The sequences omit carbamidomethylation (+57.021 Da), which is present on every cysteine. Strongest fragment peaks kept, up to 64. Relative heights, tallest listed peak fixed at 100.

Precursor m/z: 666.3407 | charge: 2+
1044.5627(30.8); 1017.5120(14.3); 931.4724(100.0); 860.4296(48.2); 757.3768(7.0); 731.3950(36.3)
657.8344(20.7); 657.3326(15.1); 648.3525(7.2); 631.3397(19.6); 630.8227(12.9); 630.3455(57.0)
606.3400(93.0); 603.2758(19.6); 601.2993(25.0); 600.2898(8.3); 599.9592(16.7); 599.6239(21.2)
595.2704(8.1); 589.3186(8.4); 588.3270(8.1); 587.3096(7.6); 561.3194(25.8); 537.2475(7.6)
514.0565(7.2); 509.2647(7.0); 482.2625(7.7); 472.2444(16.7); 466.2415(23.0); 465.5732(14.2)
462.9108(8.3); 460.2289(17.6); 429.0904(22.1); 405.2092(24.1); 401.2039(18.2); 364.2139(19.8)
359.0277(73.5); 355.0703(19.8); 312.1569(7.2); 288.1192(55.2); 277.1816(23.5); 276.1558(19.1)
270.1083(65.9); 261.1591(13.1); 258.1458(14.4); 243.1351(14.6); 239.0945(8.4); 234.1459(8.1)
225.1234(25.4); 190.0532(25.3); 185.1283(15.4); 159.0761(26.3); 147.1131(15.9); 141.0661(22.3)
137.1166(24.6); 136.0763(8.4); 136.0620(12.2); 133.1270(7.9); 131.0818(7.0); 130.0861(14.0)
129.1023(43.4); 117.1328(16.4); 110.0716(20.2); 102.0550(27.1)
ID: ASELAETPKEEK
Est. probability: 99%
Molecular formula: C56H94N14O23
Calculated monoisotopic mass: 1330.6616 Da
Precursor mass error: +3.9 ppm
Backbone bonds with an ion: 9 of 11
From protein: Speckle targeted PIP5K1A-regulated poly(A) polymerase (TUT1, Q9H6E5)
Position in protein: 323-334
Organism: Homo sapiens
Observed mass: 1330.667 Da
Fragment matches: 931.4724 [y8] | 270.1083 [b3-H2O] | 630.3455 [y5] | 288.1192 [b3] | 860.4296 [y7] | 129.1023 [y1-H2O] | 731.3950 [y6] | 1044.5627 [y9] | 102.0550 [immonium E] | 159.0761 [b2] | 225.1234 [int EL-H2O] | 466.2415 [y8(2+)] | 141.0661 [b2-H2O] | 657.8344 [precursor-NH3(2+)] | 276.1558 [y2] | 401.2039 [b4] | 472.2444 [b5] | 147.1131 [y1] | 185.1283 [int LA] | 657.3326 [precursor-H2O(2+)] | 243.1351 [int EL] | 258.1458 [y2-H2O] | 130.0861 [y1-NH3] | 630.8227 [y11(2+)] | 587.3096 [y10(2+)] | 131.0818 [a2]

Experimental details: The sample under study is from Homo sapiens. The sample: extract: whole proteome; method: triplex SILAC (light/medium/heavy), basic reversed-phase fractionation, Q Exactive; silac mix: light lenalidomide 1 uM, medium lenalidomide 10 uM, heavy DMSO; fraction: 04. The digesting enzyme was trypsin. Precursor fragmentation: HCD.